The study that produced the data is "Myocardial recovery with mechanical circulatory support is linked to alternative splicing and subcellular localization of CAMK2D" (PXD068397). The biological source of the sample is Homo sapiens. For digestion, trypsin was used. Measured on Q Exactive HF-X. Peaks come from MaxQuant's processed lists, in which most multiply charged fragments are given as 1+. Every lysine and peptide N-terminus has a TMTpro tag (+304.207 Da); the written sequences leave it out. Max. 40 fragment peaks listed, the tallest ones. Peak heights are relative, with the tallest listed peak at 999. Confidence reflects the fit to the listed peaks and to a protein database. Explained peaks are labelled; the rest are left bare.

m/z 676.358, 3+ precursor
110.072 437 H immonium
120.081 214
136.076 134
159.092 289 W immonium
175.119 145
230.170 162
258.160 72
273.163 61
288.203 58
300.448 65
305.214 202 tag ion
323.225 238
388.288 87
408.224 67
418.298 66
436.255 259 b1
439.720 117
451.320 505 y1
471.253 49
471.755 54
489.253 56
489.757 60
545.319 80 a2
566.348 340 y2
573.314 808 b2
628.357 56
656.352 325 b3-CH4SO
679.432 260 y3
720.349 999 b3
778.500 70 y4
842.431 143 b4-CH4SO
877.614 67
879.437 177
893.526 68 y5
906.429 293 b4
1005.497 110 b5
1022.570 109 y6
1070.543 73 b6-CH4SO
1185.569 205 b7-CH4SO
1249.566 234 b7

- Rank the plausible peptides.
  MHM[Oxidation]WVEDVLDK
ID confidence: firm